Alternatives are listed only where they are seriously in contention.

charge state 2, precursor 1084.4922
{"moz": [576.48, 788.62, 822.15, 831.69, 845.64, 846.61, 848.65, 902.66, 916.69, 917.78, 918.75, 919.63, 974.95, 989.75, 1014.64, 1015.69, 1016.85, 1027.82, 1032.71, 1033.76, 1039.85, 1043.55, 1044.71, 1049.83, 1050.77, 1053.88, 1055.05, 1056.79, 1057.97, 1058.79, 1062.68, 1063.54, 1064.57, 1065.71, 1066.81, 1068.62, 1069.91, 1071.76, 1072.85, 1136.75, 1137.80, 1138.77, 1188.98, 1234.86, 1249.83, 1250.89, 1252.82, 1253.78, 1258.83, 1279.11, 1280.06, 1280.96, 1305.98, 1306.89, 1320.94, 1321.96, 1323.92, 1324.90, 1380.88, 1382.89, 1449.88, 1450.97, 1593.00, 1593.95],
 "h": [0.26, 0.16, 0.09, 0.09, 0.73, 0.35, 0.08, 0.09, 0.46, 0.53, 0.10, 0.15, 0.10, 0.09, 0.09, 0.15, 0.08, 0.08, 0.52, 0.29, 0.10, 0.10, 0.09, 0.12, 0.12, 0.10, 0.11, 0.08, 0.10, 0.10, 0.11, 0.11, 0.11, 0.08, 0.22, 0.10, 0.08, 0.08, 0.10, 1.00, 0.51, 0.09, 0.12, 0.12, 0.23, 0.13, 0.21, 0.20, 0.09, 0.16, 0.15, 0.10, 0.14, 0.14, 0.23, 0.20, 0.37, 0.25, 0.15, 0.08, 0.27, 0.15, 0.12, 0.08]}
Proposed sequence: GYNPTWEAIGYAGPDPNSMK
Est. probability: 90%
Elemental formula: C97H138N24O31S
Calculated monoisotopic mass: 2166.9681 Da
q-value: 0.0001
Residues the ladder does not order: G1-N3, P4-W6, G10-Y11, P14-D15, P16-K20
What each peak is: y11 1136.75, y8 845.64, y17^2 917.78, b9 1032.71, y11 13C 1137.80, y9 916.69, b12 1323.92, y8 13C 846.61, b9 13C 1033.76, y14 1449.88, y5 576.48, b12 13C 1324.90, y13 1320.94, y12 1249.83, b11 1252.82, y13 13C 1321.96, b11 13C 1253.78, y7 788.62, b13 1380.88, y14 13C 1450.97, b8 919.63, b9-NH3 1015.69, y12 13C 1250.89, b15 1593.00, b11-H2O 1234.86, y10-NH3 1062.68, b8-NH3 902.66, b9-H2O 1014.64, b15 13C 1593.95, b10-H2O 1071.76, b9-NH3 13C 1016.85, b7 848.65

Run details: The biological material was derived from Selaginella moellendorffii. Sample conditions: run type: fraction series; material: green tissue; extract: native protein extract, size exclusion chromatography; fraction: SEC fraction 20. Digestion: trypsin. The instrument was Orbitrap Fusion Lumos. MS2 resolution: low (0.5 m/z tolerance).